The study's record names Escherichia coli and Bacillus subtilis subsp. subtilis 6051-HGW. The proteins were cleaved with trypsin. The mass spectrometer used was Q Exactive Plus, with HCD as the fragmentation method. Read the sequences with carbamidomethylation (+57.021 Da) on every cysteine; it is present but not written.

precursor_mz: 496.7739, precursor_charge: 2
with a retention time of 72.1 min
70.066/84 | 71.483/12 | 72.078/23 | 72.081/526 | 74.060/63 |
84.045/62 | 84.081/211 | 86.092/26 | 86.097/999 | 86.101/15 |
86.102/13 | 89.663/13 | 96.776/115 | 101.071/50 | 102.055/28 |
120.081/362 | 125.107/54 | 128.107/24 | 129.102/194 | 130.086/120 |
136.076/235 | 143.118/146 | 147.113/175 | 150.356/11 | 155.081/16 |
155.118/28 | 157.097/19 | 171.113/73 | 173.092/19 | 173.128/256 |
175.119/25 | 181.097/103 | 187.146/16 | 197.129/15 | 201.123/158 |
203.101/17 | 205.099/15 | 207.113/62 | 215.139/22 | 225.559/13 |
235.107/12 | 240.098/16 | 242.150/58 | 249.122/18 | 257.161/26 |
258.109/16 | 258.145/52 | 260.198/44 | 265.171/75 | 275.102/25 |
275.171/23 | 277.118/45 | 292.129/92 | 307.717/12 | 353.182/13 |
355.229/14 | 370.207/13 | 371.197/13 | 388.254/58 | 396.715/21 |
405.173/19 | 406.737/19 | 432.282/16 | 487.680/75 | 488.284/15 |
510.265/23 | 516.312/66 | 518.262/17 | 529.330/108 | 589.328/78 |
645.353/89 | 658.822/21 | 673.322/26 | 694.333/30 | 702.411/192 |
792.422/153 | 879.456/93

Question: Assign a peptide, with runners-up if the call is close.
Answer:
1. LSFEQLQK, 0.99

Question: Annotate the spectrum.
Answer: Imm-E-H2O at 84.045, Imm-K-NH3 at 84.081, Imm-L/I at 86.097, Imm-Q at 101.071, Imm-E at 102.055, Imm-F at 120.081, y1-H2O+ at 129.102, y1-NH3+ at 130.086, y1+ at 147.113, a2+ at 173.128, b2+ at 201.123, int(SF-CO) at 207.113, int(SF) at 235.107, int(EQ-H2O) at 240.098, int(QL) at 242.150, int(FE-CO) at 249.122, y2-H2O+ at 257.161, int(EQ) at 258.109, y2-NH3+ at 258.145, y2+ at 275.171, int(FE) at 277.118, int(QLQ) at 370.207, y3+ at 388.254, y6++ at 396.715, int(FEQ) at 405.173, y4+ at 516.312, int(FEQL) at 518.262, y5+ at 645.353, y6+ at 792.422, y7+ at 879.456

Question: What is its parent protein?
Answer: ABC transporter ATP-binding protein ModF (modF, P31060, Escherichia coli), residues 70 to 77.

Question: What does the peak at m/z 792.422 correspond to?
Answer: Ion: y6+. m/z: 792.422. Corresponds to the last 6 residues (FEQLQK), charge 1+.